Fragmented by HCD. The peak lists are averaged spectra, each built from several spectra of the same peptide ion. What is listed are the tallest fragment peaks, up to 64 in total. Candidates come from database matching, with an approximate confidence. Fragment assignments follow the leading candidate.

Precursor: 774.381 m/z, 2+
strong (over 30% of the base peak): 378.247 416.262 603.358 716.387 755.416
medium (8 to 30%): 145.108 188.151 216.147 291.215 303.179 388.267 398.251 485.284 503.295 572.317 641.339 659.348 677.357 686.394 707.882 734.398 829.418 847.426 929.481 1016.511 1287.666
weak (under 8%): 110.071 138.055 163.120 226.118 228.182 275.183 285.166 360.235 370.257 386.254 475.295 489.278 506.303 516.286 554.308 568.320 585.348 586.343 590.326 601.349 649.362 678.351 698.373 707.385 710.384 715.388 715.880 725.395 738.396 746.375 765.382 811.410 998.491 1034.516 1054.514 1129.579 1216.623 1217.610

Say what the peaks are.
y1 291.215
y2 378.247
y3 506.303
y4 603.358
b1 216.147
b2 303.179
b3 416.262
b4 503.295
b5 590.326
b6 677.357
y2-18 360.235
y3-17 489.278
y4-18 585.348
y5-98 686.394
y9-98 1034.516
b2-18 285.166
b3-18 398.251
b4-18 485.284
b5-18 572.317
b6-18 659.348
b7-18 746.375
b8-98 847.426
a1 188.151
a2 275.183
a3 388.267
a4 475.295
a6 649.362
precursor-98^2+ 725.395
precursor-18^2+ 765.382
int. PQ 226.118
whole tag 145.108
y4-18 iso1 586.343
b6 iso1 678.351

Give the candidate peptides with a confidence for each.
[iTRAQ4plex]-ASLSSSST[Phospho]PQSK[iTRAQ4plex] (confidence 85%); else [iTRAQ4plex]-ASLSSSS[Phospho]TPQSK[iTRAQ4plex] (confidence 10%)
The site of the modification is ambiguous.

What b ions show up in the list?
b1, b2, b3, b4, b5 and b6.

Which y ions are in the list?
y1, y2, y3 and y4.